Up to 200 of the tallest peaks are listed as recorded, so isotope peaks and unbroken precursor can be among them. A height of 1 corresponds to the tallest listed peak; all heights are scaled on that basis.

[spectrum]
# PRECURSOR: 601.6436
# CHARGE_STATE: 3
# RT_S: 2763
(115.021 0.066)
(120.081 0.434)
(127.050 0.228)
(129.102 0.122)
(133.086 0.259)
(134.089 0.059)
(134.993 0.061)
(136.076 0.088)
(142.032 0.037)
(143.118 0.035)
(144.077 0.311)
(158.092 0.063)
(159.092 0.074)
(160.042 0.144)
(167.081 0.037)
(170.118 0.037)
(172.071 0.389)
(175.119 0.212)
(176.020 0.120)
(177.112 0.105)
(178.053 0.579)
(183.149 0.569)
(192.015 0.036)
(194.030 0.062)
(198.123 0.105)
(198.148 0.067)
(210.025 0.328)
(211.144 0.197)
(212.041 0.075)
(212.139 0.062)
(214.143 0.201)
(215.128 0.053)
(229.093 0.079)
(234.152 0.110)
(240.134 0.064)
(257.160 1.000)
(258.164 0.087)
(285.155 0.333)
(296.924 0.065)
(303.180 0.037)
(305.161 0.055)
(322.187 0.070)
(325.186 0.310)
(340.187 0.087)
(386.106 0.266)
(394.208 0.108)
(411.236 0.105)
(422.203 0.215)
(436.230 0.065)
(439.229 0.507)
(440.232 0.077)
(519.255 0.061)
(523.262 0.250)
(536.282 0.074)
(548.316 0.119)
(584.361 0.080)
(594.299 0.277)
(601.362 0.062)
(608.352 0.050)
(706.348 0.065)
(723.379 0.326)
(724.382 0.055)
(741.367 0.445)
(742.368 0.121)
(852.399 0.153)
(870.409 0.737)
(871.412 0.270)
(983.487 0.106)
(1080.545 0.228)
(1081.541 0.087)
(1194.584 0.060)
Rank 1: [+57.0215]-NLPINNPIEFASNFR (confidence 85%)
Chemical formula: C81H123N23O24
Precursor mass error: -1.2 ppm
Backbone bonds with an ion: 12 of 14
Order not shown by the fragments: P3-N5
Labelled peaks: 257.160 -> a2, 870.409 -> y7, 183.149 -> internal-LP-28, 439.229 -> internal-PINN, 741.367 -> y6, 120.081 -> imm. F, 172.071 -> b1, 285.155 -> b2, 723.379 -> b6, 144.077 -> a1, 325.186 -> internal-PIN, 594.299 -> y5, 871.412 -> y7 isotope, 523.262 -> y4, 1080.545 -> y9, 175.119 -> y1, 211.144 -> internal-LP, 852.399 -> y7-18, 742.368 -> y6 isotope, 983.487 -> y8, 1081.541 -> y9 isotope, 258.164 -> a2 isotope, 340.187 -> internal-PIE, 229.093 -> internal-NN, 440.232 -> internal-PINN isotope, 536.282 -> internal-PINNP, 322.187 -> y2, 706.348 -> b6-17, 436.230 -> y3, 158.092 -> y1-17, 1194.584 -> y10, 305.161 -> y2-17, 724.382 -> b6 isotope

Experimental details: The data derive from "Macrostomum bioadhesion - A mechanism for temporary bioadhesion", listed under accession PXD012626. The sample was sourced from Macrostomum lignano. Conditions of this sample: strain: DV1; material: adhesive footprints. The protease here was trypsin. Acquisition: HCD on Q Exactive.